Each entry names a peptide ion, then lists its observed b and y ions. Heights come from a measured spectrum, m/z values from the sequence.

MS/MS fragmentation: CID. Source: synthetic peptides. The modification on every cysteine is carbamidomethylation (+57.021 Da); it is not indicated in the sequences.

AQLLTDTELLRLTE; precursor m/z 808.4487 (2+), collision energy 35
249.108	4	y2
313.187	17	b3
362.192	6	y3
426.271	13	b4
518.293	96	y4
527.319	8	b5
595.817	3	y10(2+)
627.856	36	b11(2+)
631.377	36	y5
642.346	9	b6
652.359	4	y11(2+)
684.398	24	b12(2+)
708.901	9	y12(2+)
734.922	100	b13(2+)
743.393	10	b7
744.461	30	y6
772.930	4	y13(2+)
872.436	13	b8
873.504	21	y7
974.552	22	y8
985.520	26	b9
1089.579	34	y9
1098.604	63	b10
1190.626	69	y10
1254.705	31	b11
1303.710	27	y11
1367.789	22	b12
1416.794	22	y12

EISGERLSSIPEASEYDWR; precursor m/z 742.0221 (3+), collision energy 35
361.198	8	y2
428.185	1	y6(2+)
476.225	3	y3
480.243	3	b9(2+)
528.225	12	y8(2+)
536.785	9	b10(2+)
576.751	100	y9(2+)
585.312	2	b11(2+)
633.293	3	y10(2+)
639.289	14	y4
649.833	3	b12(2+)
672.331	2	b6
676.810	10	y11(2+)
685.352	10	b13(2+)
720.326	5	y12(2+)
728.868	4	b14(2+)
768.331	6	y5
785.415	1	b7
793.389	8	b15(2+)
854.918	2	y14(2+)
855.363	16	y6
872.447	1	b8
874.921	3	b16(2+)
926.400	6	y7
932.434	6	b17(2+)
947.950	2	y16(2+)
959.479	6	b9
991.466	16	y17(2+)
1025.474	2	b18(2+)
1055.443	14	y8
1072.563	39	b10
1152.496	32	y9

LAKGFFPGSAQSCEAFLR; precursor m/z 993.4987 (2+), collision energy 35
370.245	2	b4
435.271	2	y3
506.309	5	y4
517.313	7	b5
635.351	2	y5
661.812	2	y12(2+)
664.382	37	b6
735.346	3	y13(2+)
761.434	3	b7
795.382	3	y6
818.456	2	b8
837.391	2	y15(2+)
882.414	6	y7
901.438	30	y16(2+)
905.488	3	b9
906.443	2	b17(2+)
936.957	5	y17(2+)
976.525	13	b10
1010.472	6	y8
1081.510	7	y9
1104.584	2	b11
1168.542	5	y10
1225.563	5	y11
1322.616	100	y12
1469.684	17	y13
1480.689	2	b14
1551.726	1	b15
1616.753	3	y14
1673.774	10	y15
1811.879	3	b17

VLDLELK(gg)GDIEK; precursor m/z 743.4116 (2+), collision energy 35
213.160	2	b2
276.155	6	y2
328.187	21	b3
389.239	14	y3
441.271	5	b4
458.759	3	y7(2+)
504.266	11	y4
523.280	3	y8(2+)
561.288	100	y5
570.313	21	b5
579.822	19	y9(2+)
637.335	56	y10(2+)
683.397	19	b6
693.877	16	y11(2+)
803.426	59	y6
916.510	63	y7
925.535	49	b7
982.557	6	b8
1045.552	44	y8
1097.584	10	b9
1158.636	16	y9
1210.668	11	b10
1273.663	24	y10
1339.710	12	b11

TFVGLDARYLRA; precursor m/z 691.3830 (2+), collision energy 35
246.156	1	y2
249.123	11	b2
348.192	4	b3
359.240	4	y3
375.224	100	y6(2+)
405.213	3	b4
430.735	2	b8(2+)
432.738	4	y7(2+)
489.280	3	y8(2+)
512.267	3	b9(2+)
517.791	6	y9(2+)
518.297	5	b5
522.303	16	y4
567.325	10	y10(2+)
568.809	3	b10(2+)
633.324	23	b6
640.859	4	y11(2+)
646.859	32	b11(2+)
678.405	4	y5
749.442	35	y6
860.462	7	b8
864.469	4	y7
977.553	1	y8
1023.526	4	b9
1034.574	3	y9
1136.610	7	b10

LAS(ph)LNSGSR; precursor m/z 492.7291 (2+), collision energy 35
175.119	2	y1
185.128	18	b2
262.151	2	y2
319.172	10	y3
352.127	100	b3
400.669	1	y7(2+)
406.204	25	y4
436.187	13	y8(2+)
465.211	3	b4
520.247	46	y5
579.254	6	b5
633.331	14	y6
666.286	1	b6
800.330	40	y7
871.367	6	y8

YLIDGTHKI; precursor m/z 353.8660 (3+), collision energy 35
199.132	1	y3(2+)
249.655	4	y4(2+)
260.197	2	y2
277.155	16	b2
278.166	10	y5(2+)
335.680	6	y6(2+)
392.222	100	y7(2+)
397.256	1	y3
448.764	27	y8(2+)
464.748	4	b8(2+)
505.266	2	b4
555.325	3	y5
670.352	4	y6

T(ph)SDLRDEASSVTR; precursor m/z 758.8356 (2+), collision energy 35
310.672	1	y6(2+)
497.164	2	b4
510.757	5	y9(2+)
549.299	3	y5
567.299	100	y10(2+)
571.722	7	b10(2+)
620.336	8	y6
624.813	13	y11(2+)
653.265	2	b5
668.329	52	y12(2+)
671.780	3	b12(2+)
749.379	27	y7
768.292	2	b6
864.406	3	y8
897.335	1	b7
1342.552	1	b12